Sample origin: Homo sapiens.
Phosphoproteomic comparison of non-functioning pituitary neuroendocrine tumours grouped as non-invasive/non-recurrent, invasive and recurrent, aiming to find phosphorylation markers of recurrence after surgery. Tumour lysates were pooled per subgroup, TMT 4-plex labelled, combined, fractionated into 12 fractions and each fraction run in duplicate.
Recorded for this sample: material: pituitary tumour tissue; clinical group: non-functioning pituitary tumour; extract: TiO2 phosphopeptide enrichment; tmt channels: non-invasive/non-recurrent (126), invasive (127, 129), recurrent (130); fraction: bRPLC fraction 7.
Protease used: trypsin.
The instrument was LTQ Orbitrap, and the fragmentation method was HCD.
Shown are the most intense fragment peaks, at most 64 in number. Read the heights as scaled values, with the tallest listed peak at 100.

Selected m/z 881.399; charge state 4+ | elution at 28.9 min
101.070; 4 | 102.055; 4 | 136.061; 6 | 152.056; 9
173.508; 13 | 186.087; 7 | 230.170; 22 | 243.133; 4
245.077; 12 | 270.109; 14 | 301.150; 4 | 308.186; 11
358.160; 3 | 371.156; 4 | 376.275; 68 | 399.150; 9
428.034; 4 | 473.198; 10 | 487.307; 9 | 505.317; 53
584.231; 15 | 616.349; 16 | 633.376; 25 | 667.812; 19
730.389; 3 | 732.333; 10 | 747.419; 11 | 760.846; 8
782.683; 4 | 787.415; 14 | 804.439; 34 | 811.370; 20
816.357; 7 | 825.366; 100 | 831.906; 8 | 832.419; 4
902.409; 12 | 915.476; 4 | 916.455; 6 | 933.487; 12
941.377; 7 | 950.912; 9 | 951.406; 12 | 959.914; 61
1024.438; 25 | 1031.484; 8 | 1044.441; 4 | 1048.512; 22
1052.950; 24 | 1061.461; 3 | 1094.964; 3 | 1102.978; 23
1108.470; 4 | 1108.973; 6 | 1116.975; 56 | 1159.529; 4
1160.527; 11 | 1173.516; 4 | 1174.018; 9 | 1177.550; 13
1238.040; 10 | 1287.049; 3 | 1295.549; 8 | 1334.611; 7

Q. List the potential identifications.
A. TEC[Carbamidomethyl]EGK[TMT6plex]REDEGEPGDEGQLEDEGNQEK[TMT6plex]
Assignment confidence: 99%
Close rivals: none found

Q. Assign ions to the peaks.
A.
y1 376.275
y2 505.317
y3 633.376
y4 747.419
y5 804.439
y6 933.487
y7 1048.512
y8 1177.550
b9 1334.611
b9 2+ 667.812
b10 2+ 732.333
b11 2+ 760.846
b12 2+ 825.366
b14 2+ 902.409
b15 2+ 959.914
b16 2+ 1024.438
b17 2+ 1052.950
b18 2+ 1116.975
b19 2+ 1173.516
b19 3+ 782.683
b20 2+ 1238.040
b21 2+ 1295.549
y2-H2O 487.307
y3-NH3 616.349
y3-H2O 2+ 308.186
y4-NH3 730.389
y5-NH3 787.415
y6-H2O 915.476
y7-NH3 1031.484
y8-NH3 1160.527
b12-H2O 2+ 816.357
b15-H2O 2+ 950.912
b15-NH3 2+ 951.406
b17-NH3 2+ 1044.441
b18-NH3 2+ 1108.470
b21-NH3 2+ 1287.049
internal-GQ 186.087
internal-LE 243.133
internal-ED 245.077
internal-PGD 270.109
internal-LED 358.160
internal-EPGD 399.150
internal-PGDEGQ 584.231
Q immonium 101.070
E immonium 102.055
intact tag 230.170
b18-NH3 2+ iso1 1108.973
b19 2+ iso1 1174.018

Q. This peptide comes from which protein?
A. Transcription elongation factor A protein-like 5 (TCEAL5, Q5H9L2), residues 48 to 74.

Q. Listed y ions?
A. y1, y2, y3, y4, y5, y6, y7 and y8.